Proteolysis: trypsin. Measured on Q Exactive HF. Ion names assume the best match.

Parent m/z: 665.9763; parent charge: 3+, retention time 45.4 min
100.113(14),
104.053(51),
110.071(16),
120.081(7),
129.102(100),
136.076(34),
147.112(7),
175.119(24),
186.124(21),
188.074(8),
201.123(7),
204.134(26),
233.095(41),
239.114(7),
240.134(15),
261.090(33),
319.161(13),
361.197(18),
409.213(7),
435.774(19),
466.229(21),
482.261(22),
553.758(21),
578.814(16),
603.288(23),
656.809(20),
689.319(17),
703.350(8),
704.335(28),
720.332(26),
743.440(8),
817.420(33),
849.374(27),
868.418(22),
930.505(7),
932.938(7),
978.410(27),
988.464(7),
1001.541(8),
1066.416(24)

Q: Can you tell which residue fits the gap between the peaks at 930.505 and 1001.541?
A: Spacing 71.036 -> alanine (A), residue mass 71.037.

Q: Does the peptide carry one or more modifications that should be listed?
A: Yes, the peptide bears carbamidomethylation on C7 and deamidation on N15.

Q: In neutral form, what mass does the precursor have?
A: Taking the proton mass 1.00728 off the m/z and then multiplying by 3 gives 1994.907 Da.

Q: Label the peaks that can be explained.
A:
104.05  M immonium
110.07  H immonium
120.08  F immonium
129.10  y1-H2O
147.11  y1
186.12  y2-H2O
204.13  y2
233.10  a2
239.11  TH internal
261.09  b2
319.16  y3
409.21  y7 2+
466.23  y4
603.29  y5
704.34  y6
817.42  y7
868.42  y15 2+
930.51  y8
932.94  y16 2+
1001.54  y9
1066.42  b9

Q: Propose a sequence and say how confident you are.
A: MESTEKC[Carbamidomethyl]EAIITHFN[Deamidated]GK, 99%

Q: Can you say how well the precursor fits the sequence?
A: Against the calculated m/z of 665.9765, the error is -0.3 ppm.

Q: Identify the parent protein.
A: RNA-binding motif, single-stranded-interacting protein 2 (Rbms2, Q8VC70), residues 184 to 200.

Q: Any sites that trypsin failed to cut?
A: The count is 1, after K6.

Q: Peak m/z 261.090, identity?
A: Ion b2 is the peak at m/z 261.090: the first 2 residues (ME), charge 1+.